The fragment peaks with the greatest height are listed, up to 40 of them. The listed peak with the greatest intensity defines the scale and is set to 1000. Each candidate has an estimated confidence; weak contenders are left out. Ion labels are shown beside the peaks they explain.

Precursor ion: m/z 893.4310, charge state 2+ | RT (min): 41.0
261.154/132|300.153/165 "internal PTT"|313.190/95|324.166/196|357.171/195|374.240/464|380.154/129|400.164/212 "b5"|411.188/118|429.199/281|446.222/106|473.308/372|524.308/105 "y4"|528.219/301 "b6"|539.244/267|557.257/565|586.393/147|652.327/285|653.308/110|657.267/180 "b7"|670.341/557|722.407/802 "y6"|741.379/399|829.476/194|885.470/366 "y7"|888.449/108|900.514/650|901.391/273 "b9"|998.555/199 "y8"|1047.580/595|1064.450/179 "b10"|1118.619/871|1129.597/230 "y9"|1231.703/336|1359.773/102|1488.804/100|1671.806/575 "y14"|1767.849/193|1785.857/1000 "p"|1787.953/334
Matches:
1) GGPGMQEMLYPTTYLK | very high, 99%
PTMs: none | Chemical formula: C80H124N18O24S2 | Intensity explained: 37% | Protein match: Dihydroxy-acid dehydratase (ilvD, B8H367) | Taxon: Caulobacter vibrioides | Order taken from the database: P3-M5, P11-T12, T13-K16

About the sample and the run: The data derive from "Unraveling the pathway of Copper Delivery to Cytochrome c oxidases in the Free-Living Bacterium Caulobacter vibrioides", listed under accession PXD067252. The biological source of the sample is Caulobacter vibrioides NA1000. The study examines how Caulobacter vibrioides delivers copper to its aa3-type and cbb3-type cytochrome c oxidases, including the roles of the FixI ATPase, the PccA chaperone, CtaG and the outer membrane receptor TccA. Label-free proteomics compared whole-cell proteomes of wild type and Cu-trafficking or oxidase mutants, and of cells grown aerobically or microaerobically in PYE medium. Sample details: strain: NA1000; material: whole cells. Proteolysis was carried out with trypsin. Source instrument: timsTOF Pro.